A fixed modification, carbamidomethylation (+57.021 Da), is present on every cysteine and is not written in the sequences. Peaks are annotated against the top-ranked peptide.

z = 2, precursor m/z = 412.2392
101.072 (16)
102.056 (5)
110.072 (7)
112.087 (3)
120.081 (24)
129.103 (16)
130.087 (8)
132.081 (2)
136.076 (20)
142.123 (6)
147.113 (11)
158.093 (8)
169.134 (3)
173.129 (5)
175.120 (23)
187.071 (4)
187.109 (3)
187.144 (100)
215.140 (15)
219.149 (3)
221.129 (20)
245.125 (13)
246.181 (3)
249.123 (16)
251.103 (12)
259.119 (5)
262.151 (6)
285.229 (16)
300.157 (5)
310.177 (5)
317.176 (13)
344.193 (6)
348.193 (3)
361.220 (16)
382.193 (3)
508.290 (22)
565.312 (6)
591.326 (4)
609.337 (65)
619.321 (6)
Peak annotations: y1 = 175.120, y2 = 262.151, y3 = 361.220, y4 = 508.290, y5 = 609.337, b2 = 215.140, y1-NH3 = 158.093, y2-NH3 = 245.125, y3-NH3 = 344.193, y5-H2O = 591.326, a2 = 187.144, int. VS = 187.109, int. TF-CO = 221.129, int. TF = 249.123, int. TFV = 348.193, immonium R-NH3 = 112.087, immonium F = 120.081
Best candidate: TLTFVSR
ID confidence: near certain
PTMs: none | Share of listed intensity explained: 66% | Bonds covered: 5 of 6 | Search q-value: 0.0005 | Source protein: Methionine--tRNA ligase (metG, A0AA87NRE7)

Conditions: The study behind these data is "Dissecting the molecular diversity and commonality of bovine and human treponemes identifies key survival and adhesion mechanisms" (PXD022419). Recorded for this sample: material: cell pellet. The protease used was trypsin. MS used: Q Exactive.